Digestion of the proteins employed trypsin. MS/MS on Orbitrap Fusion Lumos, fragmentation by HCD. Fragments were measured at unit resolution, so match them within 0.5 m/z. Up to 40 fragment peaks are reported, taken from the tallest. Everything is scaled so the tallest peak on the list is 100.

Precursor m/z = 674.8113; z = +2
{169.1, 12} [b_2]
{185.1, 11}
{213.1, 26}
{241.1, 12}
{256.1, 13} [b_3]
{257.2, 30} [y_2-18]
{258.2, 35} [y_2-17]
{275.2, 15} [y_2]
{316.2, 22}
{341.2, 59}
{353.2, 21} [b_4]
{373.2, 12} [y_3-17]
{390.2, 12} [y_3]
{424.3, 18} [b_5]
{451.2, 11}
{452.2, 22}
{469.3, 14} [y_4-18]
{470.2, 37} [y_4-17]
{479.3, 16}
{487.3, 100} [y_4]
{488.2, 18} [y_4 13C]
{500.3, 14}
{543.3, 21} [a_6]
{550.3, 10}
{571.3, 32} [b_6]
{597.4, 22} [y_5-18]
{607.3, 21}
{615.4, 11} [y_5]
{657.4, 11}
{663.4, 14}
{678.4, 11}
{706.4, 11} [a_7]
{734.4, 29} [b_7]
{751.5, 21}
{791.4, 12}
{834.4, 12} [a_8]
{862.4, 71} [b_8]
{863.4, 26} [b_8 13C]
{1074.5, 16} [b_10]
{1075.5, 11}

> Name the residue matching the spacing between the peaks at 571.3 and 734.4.
The residue mass of tyrosine (Y) is 163.1, which matches the gap of 163.1.

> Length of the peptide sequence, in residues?
Residue count: 12.

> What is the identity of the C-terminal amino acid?
Glutamine, symbol Q.

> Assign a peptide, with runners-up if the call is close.
APSPAFYQPDQQ (99%)

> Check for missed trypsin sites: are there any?
No missed sites.